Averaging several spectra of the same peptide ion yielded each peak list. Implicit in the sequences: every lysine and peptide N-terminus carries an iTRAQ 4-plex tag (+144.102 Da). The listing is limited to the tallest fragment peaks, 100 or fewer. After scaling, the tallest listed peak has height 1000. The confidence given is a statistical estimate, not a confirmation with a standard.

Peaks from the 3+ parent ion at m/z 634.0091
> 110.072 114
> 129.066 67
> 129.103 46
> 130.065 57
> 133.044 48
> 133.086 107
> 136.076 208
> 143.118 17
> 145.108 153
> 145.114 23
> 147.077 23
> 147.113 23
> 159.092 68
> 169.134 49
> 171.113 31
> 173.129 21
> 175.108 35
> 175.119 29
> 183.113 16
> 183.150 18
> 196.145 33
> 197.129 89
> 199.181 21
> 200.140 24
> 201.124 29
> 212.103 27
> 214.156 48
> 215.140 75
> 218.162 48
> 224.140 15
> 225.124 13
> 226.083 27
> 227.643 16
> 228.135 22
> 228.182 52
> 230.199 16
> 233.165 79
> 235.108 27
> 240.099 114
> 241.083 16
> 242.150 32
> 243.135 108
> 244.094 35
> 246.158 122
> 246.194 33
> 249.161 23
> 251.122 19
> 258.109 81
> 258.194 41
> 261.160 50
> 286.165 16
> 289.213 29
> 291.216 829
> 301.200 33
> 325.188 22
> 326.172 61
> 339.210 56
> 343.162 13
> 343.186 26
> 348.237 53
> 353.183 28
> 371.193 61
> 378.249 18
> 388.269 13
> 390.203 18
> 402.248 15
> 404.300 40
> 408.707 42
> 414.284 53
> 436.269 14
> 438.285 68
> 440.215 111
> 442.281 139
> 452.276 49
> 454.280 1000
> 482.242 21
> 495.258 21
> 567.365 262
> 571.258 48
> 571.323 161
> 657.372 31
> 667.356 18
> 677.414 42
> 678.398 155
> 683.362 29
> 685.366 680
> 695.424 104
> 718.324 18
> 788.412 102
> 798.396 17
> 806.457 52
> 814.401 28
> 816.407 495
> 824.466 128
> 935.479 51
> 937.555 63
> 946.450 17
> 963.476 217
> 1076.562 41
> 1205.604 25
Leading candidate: TPVENMFLEQIYK (99%)
PTMs: only the fixed ones | Formula: C82[13C]6H138N18[15N]2O24S | Theoretical neutral mass: 1899.0056 Da | Backbone bonds with an ion: 11 of 12
Assignments: 136.076 (Y immonium) | 145.108 (tag ion) | 169.134 (int. PV-CO) | 197.129 (int. PV) | 214.156 (int. QI-CO) | 215.140 (int. LE-CO) | 218.162 (a1+) | 225.124 (int. LE-H2O) | 226.083 (int. EN-H2O) | 227.643 (y2++) | 233.165 (int. FL-CO) | 240.099 (int. EQ-H2O) | 242.150 (int. QI) | 243.135 (int. LE) | 244.094 (int. EN) | 246.158 (b1+) | 258.109 (int. EQ) | 261.160 (int. FL) | 291.216 (y1+) | 326.172 (int. PVE) | 343.162 (int. VEN) | 353.183 (int. LEQ-H2O) | 371.193 (int. LEQ) | 390.203 (int. FLE) | 414.284 (a3+) | 436.269 (y2-H2O+) | 440.215 (int. PVEN) | 442.281 (b3+) | 454.280 (y2+) | 567.365 (y3+) | 571.258 (int. PVENM) | 571.323 (b4+) | 657.372 (a5+) | 667.356 (b5-H2O+) | 677.414 (y4-H2O+) | 678.398 (y4-NH3+) | 685.366 (b5+) | 695.424 (y4+) | 718.324 (int. PVENMF) | 788.412 (a6+) | 798.396 (b6-H2O+) | 806.457 (y5-H2O+) | 816.407 (b6+) | 824.466 (y5+) | 935.479 (a7+) | 937.555 (y6+) | 946.450 (b7-NH3+) | 963.476 (b7+) | 1076.562 (b8+) | 1205.604 (b9+)

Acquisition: This one is from Plasmodium falciparum. The peptide ions were fragmented by HCD.